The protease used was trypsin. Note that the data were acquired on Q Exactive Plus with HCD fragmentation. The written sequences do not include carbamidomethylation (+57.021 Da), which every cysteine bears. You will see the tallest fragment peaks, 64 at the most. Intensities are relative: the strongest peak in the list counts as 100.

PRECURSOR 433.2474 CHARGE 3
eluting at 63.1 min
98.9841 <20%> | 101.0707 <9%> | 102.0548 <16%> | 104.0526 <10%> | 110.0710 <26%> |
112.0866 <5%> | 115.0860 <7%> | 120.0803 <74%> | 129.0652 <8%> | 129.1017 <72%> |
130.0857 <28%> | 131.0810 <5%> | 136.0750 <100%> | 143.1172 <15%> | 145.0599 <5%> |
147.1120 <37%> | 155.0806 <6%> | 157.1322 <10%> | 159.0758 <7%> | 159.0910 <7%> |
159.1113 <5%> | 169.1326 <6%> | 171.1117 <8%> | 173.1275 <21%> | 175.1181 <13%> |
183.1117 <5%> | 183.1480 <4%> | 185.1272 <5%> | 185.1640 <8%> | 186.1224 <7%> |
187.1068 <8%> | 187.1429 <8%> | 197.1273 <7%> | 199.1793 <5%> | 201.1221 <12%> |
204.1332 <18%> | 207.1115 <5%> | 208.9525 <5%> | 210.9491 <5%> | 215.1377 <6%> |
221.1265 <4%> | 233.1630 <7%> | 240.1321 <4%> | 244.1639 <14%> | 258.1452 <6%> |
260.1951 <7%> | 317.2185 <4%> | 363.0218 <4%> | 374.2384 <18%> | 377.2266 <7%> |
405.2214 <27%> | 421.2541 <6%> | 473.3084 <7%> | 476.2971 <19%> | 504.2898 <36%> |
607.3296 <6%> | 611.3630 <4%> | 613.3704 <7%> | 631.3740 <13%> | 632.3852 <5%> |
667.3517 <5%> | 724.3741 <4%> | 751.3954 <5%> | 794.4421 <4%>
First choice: RTFVYGTVGIGK (confidence 0.99)
Formula: C60H96N16O16; Mass error: +1.0 ppm; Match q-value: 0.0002; Measured neutral mass: 1296.720 Da
What each peak is: immonium Y (136.0750), immonium F (120.0803), y1-H2O (129.1017), y1 (147.1120), b4 (504.2898), y1-NH3 (130.0857), b3 (405.2214), internal TV-CO (173.1275), a4 (476.2971), y2 (204.1332), y4 (374.2384), internal GI-CO (143.1172), y7 (631.3740), internal TV (201.1221), y2-NH3 (187.1068), internal GI (171.1117), y5 (473.3084), a3 (377.2266), y7-H2O (613.3704), internal GT (159.0758), y2-H2O (186.1224), internal GTV (258.1452), immonium R-NH3 (112.0866), internal GT-CO (131.0810), y3 2+ (159.1113), internal TV-H2O (183.1117), b5 (667.3517), b6 (724.3741), internal GTV-H2O (240.1321), y8 (794.4421), y3 (317.2185)